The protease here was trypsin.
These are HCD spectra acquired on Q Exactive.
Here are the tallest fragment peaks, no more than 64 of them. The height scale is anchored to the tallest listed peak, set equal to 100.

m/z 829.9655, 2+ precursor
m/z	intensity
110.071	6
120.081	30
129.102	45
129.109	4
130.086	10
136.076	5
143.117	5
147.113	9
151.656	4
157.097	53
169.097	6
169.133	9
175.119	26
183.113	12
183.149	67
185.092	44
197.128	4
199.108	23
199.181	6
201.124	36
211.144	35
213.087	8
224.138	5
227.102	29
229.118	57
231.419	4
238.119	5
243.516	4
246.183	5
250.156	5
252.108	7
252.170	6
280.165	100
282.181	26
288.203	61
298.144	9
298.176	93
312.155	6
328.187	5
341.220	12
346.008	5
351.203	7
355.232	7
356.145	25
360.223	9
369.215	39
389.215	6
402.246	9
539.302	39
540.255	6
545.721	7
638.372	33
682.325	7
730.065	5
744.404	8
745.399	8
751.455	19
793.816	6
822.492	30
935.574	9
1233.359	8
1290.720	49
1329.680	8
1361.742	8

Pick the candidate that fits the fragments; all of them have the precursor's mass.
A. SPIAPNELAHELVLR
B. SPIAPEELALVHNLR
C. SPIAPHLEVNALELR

Chosen: B (SPIAPEELALVHNLR). Matches among the b and y ions: 7 for A, 13 for B and 7 for C.

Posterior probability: 99%
Peak assignments: imm. H = 110.071, a2+ = 157.097, internal-AP = 169.097, y1+ = 175.119, internal-PI-CO = 183.149, b2+ = 185.092, internal-PE-CO = 199.108, internal-PI = 211.144, internal-PE = 227.102, internal-HN = 252.108, b3-H2O+ = 280.165, internal-PIA = 282.181, y2+ = 288.203, b3+ = 298.176, a4+ = 341.220, b4-H2O+ = 351.203, internal-PEE = 356.145, b4+ = 369.215, y3+ = 402.246, y4+ = 539.302, y5+ = 638.372, y6+ = 751.455, y7+ = 822.492, y8+ = 935.574, y11+ = 1290.720, y12+ = 1361.742